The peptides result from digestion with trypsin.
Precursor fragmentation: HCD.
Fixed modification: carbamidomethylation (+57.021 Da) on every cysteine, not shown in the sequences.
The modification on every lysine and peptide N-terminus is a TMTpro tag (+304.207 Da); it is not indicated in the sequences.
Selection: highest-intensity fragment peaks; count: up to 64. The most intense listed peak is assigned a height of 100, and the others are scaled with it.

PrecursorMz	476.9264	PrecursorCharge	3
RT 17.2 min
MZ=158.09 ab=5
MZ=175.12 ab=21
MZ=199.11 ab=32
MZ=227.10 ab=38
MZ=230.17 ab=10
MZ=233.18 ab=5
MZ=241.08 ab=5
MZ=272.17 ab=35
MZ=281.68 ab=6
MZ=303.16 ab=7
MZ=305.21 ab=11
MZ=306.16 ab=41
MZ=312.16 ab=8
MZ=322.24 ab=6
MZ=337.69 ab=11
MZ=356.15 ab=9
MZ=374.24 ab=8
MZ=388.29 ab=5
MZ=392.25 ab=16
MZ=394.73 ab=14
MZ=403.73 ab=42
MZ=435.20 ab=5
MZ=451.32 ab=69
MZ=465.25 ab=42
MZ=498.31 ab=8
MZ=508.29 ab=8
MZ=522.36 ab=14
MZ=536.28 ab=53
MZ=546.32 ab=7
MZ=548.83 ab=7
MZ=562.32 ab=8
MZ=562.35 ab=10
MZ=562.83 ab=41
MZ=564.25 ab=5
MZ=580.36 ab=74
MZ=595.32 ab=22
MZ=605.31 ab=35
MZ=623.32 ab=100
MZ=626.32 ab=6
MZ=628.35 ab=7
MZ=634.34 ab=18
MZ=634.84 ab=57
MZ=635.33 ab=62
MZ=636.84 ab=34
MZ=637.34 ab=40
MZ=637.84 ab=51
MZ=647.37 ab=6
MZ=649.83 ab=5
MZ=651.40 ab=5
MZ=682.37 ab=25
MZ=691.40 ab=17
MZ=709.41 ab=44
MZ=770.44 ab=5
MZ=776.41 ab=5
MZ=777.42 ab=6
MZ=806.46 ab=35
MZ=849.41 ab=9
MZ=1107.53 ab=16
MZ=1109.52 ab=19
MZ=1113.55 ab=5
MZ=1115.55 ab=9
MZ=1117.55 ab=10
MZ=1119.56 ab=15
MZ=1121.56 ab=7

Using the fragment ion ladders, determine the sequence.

With m/z 476.9264 and charge 3+, the precursor has a neutral mass of 1427.757 Da.

The y series goes from the C-terminus, and its starting value is water plus a proton (19.018):
y1 451.32: +432.30 = K(+304.21)
y2 580.36: +129.04 = E
y3 709.41: +129.05 = E
y4 806.46: +97.05 = P
From the end of the y ladder to the whole peptide (MH+): 622.30 = a gap of unknown composition

b ions, from the N-terminus, starting at a proton (1.007):
b1 465.25: +464.24 = C(+57.02) with the terminal +304.21
b2 536.28: +71.03 = A
b3 623.32: +87.04 = S
b5 849.41: +226.09 = a gap, perhaps E + P
Last b ion to MH+ minus water: 561.34 = a gap, perhaps E + K(+304.21)

Calculated mass 1427.758 Da; matched peptide CASPEEK.

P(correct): 0.99
Assignments: {"int PE-CO": 199.11, "int PE": 227.10, "y(2)-H2O^2": 281.68, "tag ion": 305.21, "int PEE": 356.15, "y(4)-H2O^2": 394.73, "y(4)^2": 403.73, "y(1)": 451.32, "b(1)": 465.25, "a(2)": 508.29, "b(2)": 536.28, "y(2)-H2O": 562.35, "y(2)": 580.36, "a(3)": 595.32, "b(3)-H2O": 605.31, "b(3)": 623.32, "y(3)-H2O": 691.40, "y(3)": 709.41, "y(4)": 806.46, "b(5)": 849.41}